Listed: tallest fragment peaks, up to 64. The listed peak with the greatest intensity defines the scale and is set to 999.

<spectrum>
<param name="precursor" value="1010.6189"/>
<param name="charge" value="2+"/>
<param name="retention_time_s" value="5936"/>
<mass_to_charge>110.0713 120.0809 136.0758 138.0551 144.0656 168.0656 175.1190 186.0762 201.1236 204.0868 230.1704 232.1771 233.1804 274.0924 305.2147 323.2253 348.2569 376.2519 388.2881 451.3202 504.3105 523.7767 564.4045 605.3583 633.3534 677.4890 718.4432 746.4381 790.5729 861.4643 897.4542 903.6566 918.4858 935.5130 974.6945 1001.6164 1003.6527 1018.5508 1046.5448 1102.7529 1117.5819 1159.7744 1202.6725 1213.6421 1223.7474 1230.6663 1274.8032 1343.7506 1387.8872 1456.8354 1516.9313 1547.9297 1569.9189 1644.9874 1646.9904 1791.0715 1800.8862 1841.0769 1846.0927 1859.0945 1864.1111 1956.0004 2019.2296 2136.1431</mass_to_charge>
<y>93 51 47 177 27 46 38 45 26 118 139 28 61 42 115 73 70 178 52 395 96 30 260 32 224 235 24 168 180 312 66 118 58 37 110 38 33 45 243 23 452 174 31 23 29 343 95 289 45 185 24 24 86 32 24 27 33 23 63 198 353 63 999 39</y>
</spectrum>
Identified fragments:
mz,ion
451.3202,y1+ +K[TMTpro]
564.4045,y2+ +L
677.4890,y3+ +L
790.5729,y4+ +L
903.6566,y5+ +L
974.6945,y6+ +A
1102.7529,y7+ +Q
1159.7744,y8+ +G
1274.8032,y9+ +D
1387.8872,y10+ +I
1516.9313,y11+ +E
1644.9874,y12+ +Q
376.2519,b1+ +[TMTpro]-A
504.3105,b2+ +Q
633.3534,b3+ +E
746.4381,b4+ +I
861.4643,b5+ +D
918.4858,b6+ +G
1046.5448,b7+ +Q
1117.5819,b8+ +A
1230.6663,b9+ +L
1343.7506,b10+ +L
1456.8354,b11+ +L
1569.9189,b12+ +L
1213.6421,b9-NH3+
348.2569,a1+
605.3583,a3+
718.4432,a4+
1018.5508,a7+
1202.6725,a9+
1001.6164,precursor-H2O++
305.2147,intact tag
Sequences that fit: {"[TMTpro]-AQEIDGQALLLLK[TMTpro]": 0.99}
Modified residues: a TMTpro tag on the N-terminus and a TMTpro tag on K13; Chemical formula: C79[13C]14H160N18[15N]4O26; Monoisotopic mass: 2019.2225 Da; Error: +0.4 ppm; Bond coverage: 12 of 12; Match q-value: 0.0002

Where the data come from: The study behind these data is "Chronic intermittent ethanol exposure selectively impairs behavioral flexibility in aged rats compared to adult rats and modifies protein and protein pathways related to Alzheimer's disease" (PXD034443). The sample originates from Rattus norvegicus. Recorded for this sample: material: hippocampus; time: young adult (8 weeks old at start); tmt mix: ethanol gavage and water gavage rats; fraction: 6. The digesting enzyme was trypsin. Data were collected on Q Exactive HF.